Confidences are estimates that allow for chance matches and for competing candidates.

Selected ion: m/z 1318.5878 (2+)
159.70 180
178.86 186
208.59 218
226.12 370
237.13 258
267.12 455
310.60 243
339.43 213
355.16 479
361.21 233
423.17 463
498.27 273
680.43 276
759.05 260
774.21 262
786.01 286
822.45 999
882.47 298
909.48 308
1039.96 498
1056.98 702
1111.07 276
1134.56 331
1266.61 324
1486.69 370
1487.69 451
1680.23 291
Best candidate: YMQTPQENASGYDQNSPINHVDK - very likely
Formula: C111H166N32O41S; Theoretical neutral mass: 2635.1609 Da; Error: +0.1 ppm; Intensity explained: 63%; Backbone bonds with an ion: 8 of 22; Source protein: Peptidase family S9B, dipeptidylpeptidase IV domain protein (Fjoh_1419, A5FK22); Protein's organism: Flavobacterium johnsoniae; Neutral mass: 2635.161 Da; Order not shown by the fragments: Y1-Q3, P5-S10, G11-Y12, D13-N15, P17-N19, V21-K23
Explained peaks:
226.12  PQ internal
237.13  HV internal
267.12  a2
355.16  PQE internal
361.21  y3
423.17  b3
498.27  y4
822.45  y7
909.48  y8
1056.98  y19++
1134.56  y10-NH3
1266.61  y11
1486.69  y13
1487.69  y13 iso1

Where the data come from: Sample from Flavobacterium johnsoniae UW101. Recorded for this sample: strain: UW101; extract: SDS-PAGE gel bands, trypsin digest. Proteolysis: trypsin. For these measurements the instrument was Orbitrap Fusion Lumos.